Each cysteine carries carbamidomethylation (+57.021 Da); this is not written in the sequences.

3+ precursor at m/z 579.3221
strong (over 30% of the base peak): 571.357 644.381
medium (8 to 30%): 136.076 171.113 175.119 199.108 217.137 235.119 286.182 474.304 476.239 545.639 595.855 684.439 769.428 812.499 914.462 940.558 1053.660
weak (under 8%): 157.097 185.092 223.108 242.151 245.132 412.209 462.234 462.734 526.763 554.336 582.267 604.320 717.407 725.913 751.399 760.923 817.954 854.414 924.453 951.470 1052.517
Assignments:
y1 +R	175.119
y4 +SVI	474.304
y5 +P	571.357
y5^2+	286.182
y6 +I	684.439
y7 +Q	812.499
y8 +Q	940.558
y10^2+ +HL	595.855
y11^2+ +P	644.381
y12^2+ +Y	725.913
y13^2+ +S	769.428
y14^2+ +P	817.954
y14^3+	545.639
b2 +TP	199.108
b8	924.453
b8^2+	462.734
b9 +Q	1052.517
b9^2+	526.763
y5-17	554.336
a2	171.113
int PS-28	157.097
int PS	185.092
int PH	235.119
int LQ	242.151
int PSYPH	582.267
int PHLQQ	604.320
int PHLQQI	717.407
Imm-Y	136.076
Peptide call: TPSYPHLQQIPSVIR (very strong, 99%)
Modifications: none
Formula: C79H126N22O22
Precursor error: +1.6 ppm
Explained intensity: 77%
Measured neutral mass: 1734.944 Da
Residues whose order the peaks leave open: H6-L7, S12-I14

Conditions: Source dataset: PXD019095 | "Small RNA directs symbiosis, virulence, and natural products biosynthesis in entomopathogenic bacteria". Material from Photorhabdus laumondii was analysed. Peptides were produced with trypsin as the protease. The mass spectrometer used for acquisition was Q Exactive.